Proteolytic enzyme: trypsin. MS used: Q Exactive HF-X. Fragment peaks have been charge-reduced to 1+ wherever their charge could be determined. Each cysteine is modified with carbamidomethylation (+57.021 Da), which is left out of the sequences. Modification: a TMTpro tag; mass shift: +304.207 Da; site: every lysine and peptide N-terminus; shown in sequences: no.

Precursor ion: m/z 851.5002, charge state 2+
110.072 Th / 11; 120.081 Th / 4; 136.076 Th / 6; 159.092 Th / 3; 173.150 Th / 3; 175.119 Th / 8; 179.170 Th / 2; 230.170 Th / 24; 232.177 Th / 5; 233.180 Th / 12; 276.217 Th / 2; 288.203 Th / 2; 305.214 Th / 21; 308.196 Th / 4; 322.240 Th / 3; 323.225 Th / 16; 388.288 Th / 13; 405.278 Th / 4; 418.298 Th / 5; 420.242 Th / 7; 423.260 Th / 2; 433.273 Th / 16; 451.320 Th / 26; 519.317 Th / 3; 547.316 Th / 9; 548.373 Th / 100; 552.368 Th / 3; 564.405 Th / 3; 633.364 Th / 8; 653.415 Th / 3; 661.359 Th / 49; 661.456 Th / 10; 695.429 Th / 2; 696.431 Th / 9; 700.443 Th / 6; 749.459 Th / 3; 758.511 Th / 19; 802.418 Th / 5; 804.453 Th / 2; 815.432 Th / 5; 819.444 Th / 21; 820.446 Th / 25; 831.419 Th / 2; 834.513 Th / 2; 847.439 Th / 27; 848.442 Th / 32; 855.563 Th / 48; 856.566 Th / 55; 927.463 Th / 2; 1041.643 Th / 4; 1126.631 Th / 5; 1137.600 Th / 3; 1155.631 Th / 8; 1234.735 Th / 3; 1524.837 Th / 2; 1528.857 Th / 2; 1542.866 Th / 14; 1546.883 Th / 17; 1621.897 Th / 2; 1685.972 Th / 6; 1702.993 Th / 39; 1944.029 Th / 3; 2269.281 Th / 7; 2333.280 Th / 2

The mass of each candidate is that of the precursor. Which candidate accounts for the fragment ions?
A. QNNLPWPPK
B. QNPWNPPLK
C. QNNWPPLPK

QNNWPPLPK, choice C.

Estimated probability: 0.99
Ion assignments:
mz,ion
548.37,y2
661.36,b3
855.56,y5
847.44,b4
451.32,y1
305.21,whole tag
819.44,a4
758.51,y4
433.27,b1
661.46,y3
547.32,b2
633.36,a3
405.28,a1
308.20,internal-PPL
1041.64,y6
159.09,imm(W)
519.32,a2
1137.60,b7-NH3
927.46,b5-NH3